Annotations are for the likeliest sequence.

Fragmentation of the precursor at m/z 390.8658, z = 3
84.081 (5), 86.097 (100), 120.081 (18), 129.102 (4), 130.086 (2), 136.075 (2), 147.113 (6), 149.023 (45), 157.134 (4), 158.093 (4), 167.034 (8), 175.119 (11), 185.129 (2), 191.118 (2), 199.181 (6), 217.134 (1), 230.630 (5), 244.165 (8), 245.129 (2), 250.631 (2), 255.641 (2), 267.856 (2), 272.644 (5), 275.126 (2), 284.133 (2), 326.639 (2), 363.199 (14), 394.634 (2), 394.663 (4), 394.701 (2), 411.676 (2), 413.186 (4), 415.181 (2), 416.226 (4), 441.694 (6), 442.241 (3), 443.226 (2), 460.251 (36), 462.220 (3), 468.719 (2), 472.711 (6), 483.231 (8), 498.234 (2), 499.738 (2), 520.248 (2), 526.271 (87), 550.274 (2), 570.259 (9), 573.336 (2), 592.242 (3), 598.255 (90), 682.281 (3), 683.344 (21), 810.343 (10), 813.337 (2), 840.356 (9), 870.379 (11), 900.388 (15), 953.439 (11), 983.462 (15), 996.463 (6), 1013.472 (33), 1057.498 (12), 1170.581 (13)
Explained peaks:
y1+ +R	175.119
y3+ +ST	363.199
y4+ +P	460.251
y4++	230.630
y5+ +I	573.336
y8++ +AFD[+37.9469]	472.711
y9+ +L	1057.498
b5+	598.255
b9+	996.463
y1-NH3+	158.093
y4-H2O+	442.241
y4-NH3+	443.226
y9-H2O++	520.248
a2+	199.181
a5+	570.259
prec+	1170.581
internal LA-CO	157.134
internal LA	185.129
imm(L/I)	86.097
imm(F)	120.081
Sequences that fit:
- ILAFDIPSTR and a calcium ion in place of two protons (+37.947 Da), position not fixed by the fragments - very likely
Source protein: Arginine deiminase (arcA, A0AAE6IX00); Position in protein: 258-267; Observed mass: 1169.576 Da

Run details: The sample: organism: Treponema phagedenis; material: cell pellet. Proteins were subjected to digestion with trypsin. What were the spectra measured on? Q Exactive.